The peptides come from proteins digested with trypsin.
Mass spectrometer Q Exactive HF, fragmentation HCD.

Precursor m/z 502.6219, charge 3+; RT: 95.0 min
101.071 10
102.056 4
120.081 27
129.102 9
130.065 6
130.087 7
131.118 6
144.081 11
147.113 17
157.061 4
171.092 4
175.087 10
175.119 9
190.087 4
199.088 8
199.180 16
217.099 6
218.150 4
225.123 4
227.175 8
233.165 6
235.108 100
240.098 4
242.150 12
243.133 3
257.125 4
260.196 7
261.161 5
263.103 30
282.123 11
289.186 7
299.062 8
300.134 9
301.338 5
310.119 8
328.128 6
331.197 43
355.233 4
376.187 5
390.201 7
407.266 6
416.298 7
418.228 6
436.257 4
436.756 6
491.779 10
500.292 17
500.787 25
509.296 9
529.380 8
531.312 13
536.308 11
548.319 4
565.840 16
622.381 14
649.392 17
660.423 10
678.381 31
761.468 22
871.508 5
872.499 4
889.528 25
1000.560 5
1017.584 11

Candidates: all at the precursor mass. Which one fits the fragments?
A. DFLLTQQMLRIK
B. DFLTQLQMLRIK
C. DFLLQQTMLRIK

Select C (DFLLQQTMLRIK). Per candidate, the matched b and y ions number 11 for A, 9 for B and 13 for C.

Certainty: secure
Annotated peaks:
235.108  a2
263.103  b2
120.081  immonium F
500.787  y8-NH3²⁺
889.528  y7
761.468  y6
500.292  y8-H2O²⁺
147.113  y1
565.840  y9²⁺
199.180  internal-LL-CO
622.381  y10²⁺
242.150  internal-LQ
1017.584  y8
660.423  y5
101.071  immonium Q
129.102  y1-H2O
509.296  y8²⁺
529.380  y4
227.175  internal-LL
416.298  y3
260.196  y2
130.087  y1-NH3
436.756  y7-NH3²⁺
233.165  internal-FL-CO
376.187  b3
1000.560  y8-NH3
261.161  internal-FL
872.499  y7-NH3
257.125  internal-QQ
355.233  internal-LLQ